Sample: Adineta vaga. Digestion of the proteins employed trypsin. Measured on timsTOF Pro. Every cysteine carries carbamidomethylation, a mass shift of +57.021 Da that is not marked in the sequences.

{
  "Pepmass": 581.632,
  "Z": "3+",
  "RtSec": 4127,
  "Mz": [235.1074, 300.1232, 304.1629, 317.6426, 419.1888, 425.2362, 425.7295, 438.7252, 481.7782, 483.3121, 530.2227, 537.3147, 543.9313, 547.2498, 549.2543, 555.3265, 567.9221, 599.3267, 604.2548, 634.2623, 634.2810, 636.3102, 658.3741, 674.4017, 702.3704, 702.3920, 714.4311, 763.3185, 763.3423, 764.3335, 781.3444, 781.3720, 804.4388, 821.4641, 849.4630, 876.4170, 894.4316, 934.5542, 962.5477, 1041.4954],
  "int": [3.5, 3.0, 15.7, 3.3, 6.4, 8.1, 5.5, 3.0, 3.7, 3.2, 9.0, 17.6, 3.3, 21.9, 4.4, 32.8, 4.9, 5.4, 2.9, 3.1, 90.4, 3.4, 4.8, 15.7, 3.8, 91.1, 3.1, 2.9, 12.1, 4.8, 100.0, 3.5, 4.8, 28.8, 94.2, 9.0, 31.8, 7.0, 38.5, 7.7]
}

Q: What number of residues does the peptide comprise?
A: Its length is 14 residues.

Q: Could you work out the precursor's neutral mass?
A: (m/z − 1.00728) × 3 = 1741.874 Da.

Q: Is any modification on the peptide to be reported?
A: No.

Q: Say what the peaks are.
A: y2 +ER at 304.1629, y3 +D at 419.1888, y4 +Q at 547.2498, y5 +S at 634.2810, y5²⁺ at 317.6426, y6 +F at 781.3444, y7 +L at 894.4316, y8 +F at 1041.4954, b5 at 555.3265, b6 +F at 702.3920, b7 +F at 849.4630, b7²⁺ at 425.2362, b8 +L at 962.5477, b8²⁺ at 481.7782, y4-NH3 at 530.2227, y6-H2O at 763.3423, y7-H2O at 876.4170, y10-H2O²⁺ at 636.3102, b5-H2O at 537.3147, a6 at 674.4017, a7 at 821.4641, a8 at 934.5542, internal FS at 235.1074

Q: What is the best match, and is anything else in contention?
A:
* RPLSTFFLFSQDER: firm

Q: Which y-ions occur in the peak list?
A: y2, y3, y4, y5, y6, y7 and y8.